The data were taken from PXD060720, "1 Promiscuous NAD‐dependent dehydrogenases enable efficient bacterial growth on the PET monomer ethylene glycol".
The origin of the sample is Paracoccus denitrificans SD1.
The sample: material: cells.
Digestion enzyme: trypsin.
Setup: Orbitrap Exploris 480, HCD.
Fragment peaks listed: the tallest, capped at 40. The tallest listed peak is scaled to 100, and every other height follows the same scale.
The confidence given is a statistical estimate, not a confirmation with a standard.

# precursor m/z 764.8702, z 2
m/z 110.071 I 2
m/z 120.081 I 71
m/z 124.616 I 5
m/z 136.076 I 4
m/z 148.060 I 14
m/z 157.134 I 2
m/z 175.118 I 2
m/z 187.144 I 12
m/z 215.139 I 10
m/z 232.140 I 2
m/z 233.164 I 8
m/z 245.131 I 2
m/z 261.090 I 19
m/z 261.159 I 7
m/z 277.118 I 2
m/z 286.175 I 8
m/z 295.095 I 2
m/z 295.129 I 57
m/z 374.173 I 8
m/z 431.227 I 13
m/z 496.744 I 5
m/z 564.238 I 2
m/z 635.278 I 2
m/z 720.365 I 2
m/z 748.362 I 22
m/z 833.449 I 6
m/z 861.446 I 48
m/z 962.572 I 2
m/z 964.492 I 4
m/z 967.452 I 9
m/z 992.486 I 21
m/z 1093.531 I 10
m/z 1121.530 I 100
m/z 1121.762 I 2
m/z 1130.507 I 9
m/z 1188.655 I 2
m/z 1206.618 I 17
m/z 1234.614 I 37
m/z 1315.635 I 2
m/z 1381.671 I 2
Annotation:
1121.530,b_9
120.081,imm F
295.129,y_2
861.446,b_7
1234.614,b_10
748.362,b_6
992.486,b_8
261.090,int. ME
1206.618,a_10
148.060,y_1
431.227,b_7 2+
1093.531,a_9
374.173,int. LME
233.164,int. IF-CO
261.159,int. IF
833.449,a_7
496.744,b_8 2+
136.076,imm Y
964.492,a_8
635.278,b_5
564.238,b_4
277.118,y_2-H2O
720.365,a_6
1381.671,b_11
245.131,int. LM
Peptide call: DRYEALLMEIFE (firm)
Molecular formula: C69H105N15O22S; Precursor mass error: -1.4 ppm; Bond coverage: 8 of 11; Protein's organism: Paracoccus denitrificans; Order not shown by the fragments: D1-E4